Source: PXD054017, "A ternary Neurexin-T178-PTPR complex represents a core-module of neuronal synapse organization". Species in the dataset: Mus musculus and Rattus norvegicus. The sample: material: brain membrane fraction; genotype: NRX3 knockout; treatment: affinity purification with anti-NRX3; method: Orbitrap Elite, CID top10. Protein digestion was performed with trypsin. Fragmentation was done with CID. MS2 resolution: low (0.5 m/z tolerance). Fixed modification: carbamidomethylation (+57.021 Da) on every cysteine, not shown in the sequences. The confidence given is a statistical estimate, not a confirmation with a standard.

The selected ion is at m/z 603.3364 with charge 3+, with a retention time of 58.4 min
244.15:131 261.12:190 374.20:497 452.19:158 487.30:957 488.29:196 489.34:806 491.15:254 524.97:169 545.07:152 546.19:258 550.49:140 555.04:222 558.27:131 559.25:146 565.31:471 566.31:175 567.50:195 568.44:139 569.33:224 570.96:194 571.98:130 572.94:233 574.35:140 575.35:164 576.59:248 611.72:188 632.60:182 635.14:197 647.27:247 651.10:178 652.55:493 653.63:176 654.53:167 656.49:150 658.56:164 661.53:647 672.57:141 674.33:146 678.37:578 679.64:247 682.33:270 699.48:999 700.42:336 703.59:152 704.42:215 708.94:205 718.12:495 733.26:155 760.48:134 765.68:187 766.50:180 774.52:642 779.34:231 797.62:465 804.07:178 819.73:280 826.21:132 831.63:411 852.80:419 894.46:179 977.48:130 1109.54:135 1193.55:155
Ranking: {"KYCILTDSQLVLLNK": "firm, 99%"}
Elemental formula: C81H138N20O24S
Intensity explained: 51%
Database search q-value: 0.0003
Fragment annotation:
261.12	y2
374.20	y3
487.30	y4
699.48	y6
452.19	b3
565.31	b4
678.37	b5
779.34	b6
894.46	b7
491.15	b8²⁺
1109.54	b9
611.72	b10²⁺
661.53	b11²⁺
718.12	b12²⁺
774.52	b13²⁺
831.63	b14²⁺
569.33	y5-NH3
652.55	b11-H2O²⁺
708.94	b12-H2O²⁺
244.15	y2-NH3 or y4²⁺
488.29	y4 isotope
566.31	b4 isotope
700.42	y6 isotope